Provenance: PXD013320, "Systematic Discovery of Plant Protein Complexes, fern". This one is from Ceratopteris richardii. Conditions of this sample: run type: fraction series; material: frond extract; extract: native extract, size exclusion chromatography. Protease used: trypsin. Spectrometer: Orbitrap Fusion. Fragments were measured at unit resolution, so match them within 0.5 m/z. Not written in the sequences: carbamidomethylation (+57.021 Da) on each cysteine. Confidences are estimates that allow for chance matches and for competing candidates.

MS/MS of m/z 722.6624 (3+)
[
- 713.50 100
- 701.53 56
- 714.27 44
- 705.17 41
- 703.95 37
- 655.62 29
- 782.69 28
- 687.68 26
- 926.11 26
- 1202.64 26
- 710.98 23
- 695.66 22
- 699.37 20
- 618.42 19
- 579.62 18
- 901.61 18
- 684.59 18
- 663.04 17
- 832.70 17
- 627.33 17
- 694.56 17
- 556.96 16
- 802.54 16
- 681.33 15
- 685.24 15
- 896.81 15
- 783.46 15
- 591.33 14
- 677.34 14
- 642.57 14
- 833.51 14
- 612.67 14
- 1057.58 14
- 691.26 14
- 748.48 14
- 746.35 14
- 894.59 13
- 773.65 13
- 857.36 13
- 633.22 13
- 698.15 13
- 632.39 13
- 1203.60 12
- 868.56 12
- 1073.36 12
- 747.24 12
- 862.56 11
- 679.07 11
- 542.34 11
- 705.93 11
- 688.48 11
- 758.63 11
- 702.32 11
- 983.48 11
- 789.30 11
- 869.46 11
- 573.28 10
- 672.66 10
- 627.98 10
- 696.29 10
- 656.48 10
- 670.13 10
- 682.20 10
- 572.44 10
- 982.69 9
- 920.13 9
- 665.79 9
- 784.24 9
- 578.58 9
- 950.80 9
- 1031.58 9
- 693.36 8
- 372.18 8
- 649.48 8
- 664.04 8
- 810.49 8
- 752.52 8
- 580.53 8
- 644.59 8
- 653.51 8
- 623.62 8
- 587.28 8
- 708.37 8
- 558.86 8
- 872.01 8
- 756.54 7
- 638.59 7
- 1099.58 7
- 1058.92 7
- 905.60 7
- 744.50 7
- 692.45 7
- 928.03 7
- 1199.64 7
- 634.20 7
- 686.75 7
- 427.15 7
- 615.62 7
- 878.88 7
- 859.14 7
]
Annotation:
m/z 632.39: y10^2+
m/z 713.50: y11^2+
m/z 782.69: y12^2+
m/z 868.56: y14^2+
m/z 926.11: y15^2+
m/z 982.69: y16^2+
m/z 1099.58: b10
m/z 756.54: b13^2+
m/z 894.59: b15^2+
Match: DSIDATHYPVFHQM(ox)EGFR
Posterior probability: 99%
Modified residues: oxidation on M14 | Elemental formula: C96H136N26O30S | Share of listed intensity explained: 15% | Cleavages seen: 9 of 17 | Protein: phenylalanine--tRNA ligase (KP509_07G024500, A0A8T2UGM6) | Species: Ceratopteris richardii | Precursor neutral mass: 2164.965 Da | Order not fixed by the main ion series: D1-S2, A5-T6, P9-V10, F11-Q13, M14-E15, G16-R18